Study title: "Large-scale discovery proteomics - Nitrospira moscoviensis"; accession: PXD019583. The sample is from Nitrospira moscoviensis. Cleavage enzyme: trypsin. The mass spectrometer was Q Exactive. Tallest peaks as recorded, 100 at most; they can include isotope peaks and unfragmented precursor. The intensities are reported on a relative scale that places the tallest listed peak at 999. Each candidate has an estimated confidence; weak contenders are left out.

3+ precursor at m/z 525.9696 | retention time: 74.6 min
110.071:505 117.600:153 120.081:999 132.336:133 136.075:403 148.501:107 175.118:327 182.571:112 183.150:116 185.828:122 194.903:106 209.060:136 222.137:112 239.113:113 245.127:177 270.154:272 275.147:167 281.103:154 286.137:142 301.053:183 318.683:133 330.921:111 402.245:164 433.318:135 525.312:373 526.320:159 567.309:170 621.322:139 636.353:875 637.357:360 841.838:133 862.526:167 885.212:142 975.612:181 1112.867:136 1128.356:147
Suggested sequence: FPADGLLLLPHGVAR, probability 0.99
Modifications: none
Calculated monoisotopic mass: 1574.8933 Da
Stretches of unproven order: F1-P2, A3-L6, G12-A14
Peak labels:
| m/z | ion |
|---|---|
| 120.08 | imm. F |
| 636.35 | y6 |
| 110.07 | imm. H |
| 637.36 | y6 iso1 |
| 175.12 | y1 |
| 270.15 | y5^2 |
| 975.61 | y9 |
| 245.13 | b2 |
| 567.31 | int. PADGLL |
| 862.53 | y8 |
| 402.25 | y4 |
| 286.14 | int. DGL |
| 318.68 | y6^2 |